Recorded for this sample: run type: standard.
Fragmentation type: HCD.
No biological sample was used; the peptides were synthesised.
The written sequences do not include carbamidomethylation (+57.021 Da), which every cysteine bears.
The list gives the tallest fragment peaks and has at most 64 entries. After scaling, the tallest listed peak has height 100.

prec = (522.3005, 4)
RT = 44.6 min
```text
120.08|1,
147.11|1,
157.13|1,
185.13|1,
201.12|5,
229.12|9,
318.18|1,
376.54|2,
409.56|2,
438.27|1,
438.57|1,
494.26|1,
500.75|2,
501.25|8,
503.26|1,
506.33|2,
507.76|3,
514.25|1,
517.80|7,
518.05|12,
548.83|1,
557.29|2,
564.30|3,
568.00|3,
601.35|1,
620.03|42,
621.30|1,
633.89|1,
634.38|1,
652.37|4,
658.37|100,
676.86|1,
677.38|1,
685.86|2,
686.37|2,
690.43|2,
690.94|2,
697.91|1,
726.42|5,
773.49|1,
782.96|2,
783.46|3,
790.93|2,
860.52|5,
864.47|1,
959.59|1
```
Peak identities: y1 +K (147.11); y4 +FVL (506.33); y7 +GPI (773.49); y8 +S (860.52); y9 +V (959.59); y10^2 +H (548.83); y13^2 +QAV (697.91); y14^2 +G (726.42); y15^2 +L (782.96); y16^3 +H (568.00); y18^3 +GV (620.03); y19^3 +D (658.37); b2 +ID (229.12); b6^2 (318.18); b11^2 (564.30); b11^3 (376.54); b12^3 +V (409.56); b13^3 +S (438.57); b14^2 +G (685.86); b16^2 +PI (790.93); b17^2 +F (864.47); b14-H2O^2 (676.86); a2 (201.12); precursor-H2O^4 (517.80); precursor-NH3^4 (518.05); F immonium (120.08); b14^2 iso1 (686.37); y15^2 iso1 (783.46)
Peptide: IDGVHLGQAVHVSGPIFVLK (confident)
Modified residues: none
Precursor mass error: -0.3 ppm
Explained intensity: 86%
Bond coverage: 14 of 19
Order taken from the database: G3-V4, Q8-V10, P15-I16, V18-L19